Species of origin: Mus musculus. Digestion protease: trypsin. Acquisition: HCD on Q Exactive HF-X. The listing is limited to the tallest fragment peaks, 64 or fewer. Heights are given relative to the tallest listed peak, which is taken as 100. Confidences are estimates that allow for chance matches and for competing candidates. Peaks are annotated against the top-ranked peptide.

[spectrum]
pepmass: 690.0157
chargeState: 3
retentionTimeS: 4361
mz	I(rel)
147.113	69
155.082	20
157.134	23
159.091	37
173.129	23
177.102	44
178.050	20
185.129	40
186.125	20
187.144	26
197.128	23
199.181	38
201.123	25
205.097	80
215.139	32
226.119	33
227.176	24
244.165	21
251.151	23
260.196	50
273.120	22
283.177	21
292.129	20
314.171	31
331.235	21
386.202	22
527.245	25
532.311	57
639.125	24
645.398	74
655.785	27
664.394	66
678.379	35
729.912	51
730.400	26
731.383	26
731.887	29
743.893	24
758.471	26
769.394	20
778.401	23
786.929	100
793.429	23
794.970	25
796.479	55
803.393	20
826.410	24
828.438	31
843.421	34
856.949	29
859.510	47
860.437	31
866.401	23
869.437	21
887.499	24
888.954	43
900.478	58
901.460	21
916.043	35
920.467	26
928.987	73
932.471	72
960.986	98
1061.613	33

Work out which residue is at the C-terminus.
K, lysine.

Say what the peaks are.
147.113 [y1 +K] | 260.196 [y2 +L] | 331.235 [y3 +A] | 532.311 [y5 +SN] | 645.398 [y6 +L] | 758.471 [y7 +I] | 664.394 [y12(2+)] | 729.912 [y13(2+) +M] | 786.929 [y14(2+) +N] | 860.437 [y15(2+) +M[Oxidation]] | 888.954 [y16(2+) +G] | 932.471 [y17(2+) +S] | 960.986 [y18(2+) +G] | 205.097 [b2 +FG] | 292.129 [b3 +S] | 655.785 [b12(2+)] | 778.401 [y14-NH3(2+)] | 900.478 [y17-CH4SO(2+)] | 928.987 [y18-CH4SO(2+)] | 803.393 [b15-H2O(2+)] | 177.102 [a2] | 157.134 [int AL-CO] | 173.129 [int LS-CO] | 185.129 [int AL] | 199.181 [int IL-CO] | 201.123 [int LS] | 227.176 [int IL] | 273.120 [int SNA] | 386.202 [int LSNA]

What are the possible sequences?
FGSGM[Oxidation]NMGRINEILSNALK [confident, 98%]